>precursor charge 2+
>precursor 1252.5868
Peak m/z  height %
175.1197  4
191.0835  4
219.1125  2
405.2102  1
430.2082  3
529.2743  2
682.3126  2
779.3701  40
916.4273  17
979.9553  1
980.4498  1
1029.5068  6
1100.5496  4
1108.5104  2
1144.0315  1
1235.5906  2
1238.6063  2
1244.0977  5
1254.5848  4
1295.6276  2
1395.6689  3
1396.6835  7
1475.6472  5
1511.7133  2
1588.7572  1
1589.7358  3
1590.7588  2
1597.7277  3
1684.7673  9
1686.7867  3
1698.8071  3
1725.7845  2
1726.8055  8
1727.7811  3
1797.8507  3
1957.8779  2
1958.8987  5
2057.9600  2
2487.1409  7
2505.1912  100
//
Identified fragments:
175.1197 → y1
219.1125 → b2
405.2102 → y3
430.2082 → b5-H2O
529.2743 → b6-H2O
682.3126 → y5
779.3701 → y6
916.4273 → y7
1029.5068 → y8
1100.5496 → y9
1395.6689 → y12
1475.6472 → b15
1588.7572 → b16
1597.7277 → y14
1684.7673 → y15
1725.7845 → b17
1797.8507 → y16
1957.8779 → y17
Match: AFAGTVC[Carbamidomethyl]LSSDTGHALHPNYTER
Conf.: 0.99
Alternatives: none found
Modified residues: carbamidomethylation on C7
Intensity explained: 39%
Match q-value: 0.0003
Protein: Probable M18 family aminopeptidase 2 (apeB, A0ABY3Z2E8)
Residues: 303-325
Protein's organism: Streptomyces rimosus
Measured neutral mass: 2503.159 Da
Residues the ladder does not order: A1-F2, A3-V6, S10-D11, T12-H14, N19-Y20, T21-E22

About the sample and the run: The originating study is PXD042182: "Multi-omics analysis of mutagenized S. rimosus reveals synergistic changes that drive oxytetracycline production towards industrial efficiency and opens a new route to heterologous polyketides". Organism: Streptomyces rimosus subsp. rimosus. Conditions of this sample: material: cells. Cleaved with trypsin. The mass spectrometer used for acquisition was Q Exactive HF. Where isotope peaks gave a fragment's charge, it was converted to its singly charged m/z.